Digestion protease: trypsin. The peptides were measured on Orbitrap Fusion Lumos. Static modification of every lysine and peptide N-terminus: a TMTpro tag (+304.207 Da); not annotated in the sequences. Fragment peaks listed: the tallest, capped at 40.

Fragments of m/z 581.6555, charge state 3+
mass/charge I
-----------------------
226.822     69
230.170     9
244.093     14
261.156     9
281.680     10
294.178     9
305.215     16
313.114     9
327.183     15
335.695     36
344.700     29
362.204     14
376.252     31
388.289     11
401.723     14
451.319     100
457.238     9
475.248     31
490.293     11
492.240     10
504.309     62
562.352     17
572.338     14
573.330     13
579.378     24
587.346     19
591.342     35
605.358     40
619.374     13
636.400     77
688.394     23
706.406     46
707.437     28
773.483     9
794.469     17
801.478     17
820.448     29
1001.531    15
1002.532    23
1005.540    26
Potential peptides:
1. AQTTNESAGQK	99%
Calculated monoisotopic mass: 1741.9456 Da | Matched intensity: 57% | Bond coverage: 10 of 10 | Precursor neutral mass: 1741.945 Da | Termini: one end was not made by the enzyme | Residues the ladder does not order: none
Matched peaks:
451.319 y1
636.400 y3
504.309 b2
706.406 b4
605.358 b3
376.252 b1
820.448 b5
707.437 y4
579.378 y2
688.394 b4-H2O
587.346 b3-H2O
794.469 y5
562.352 y2-NH3
305.215 intact tag
244.093 internal NE
619.374 y3-NH3
281.680 y2-NH3++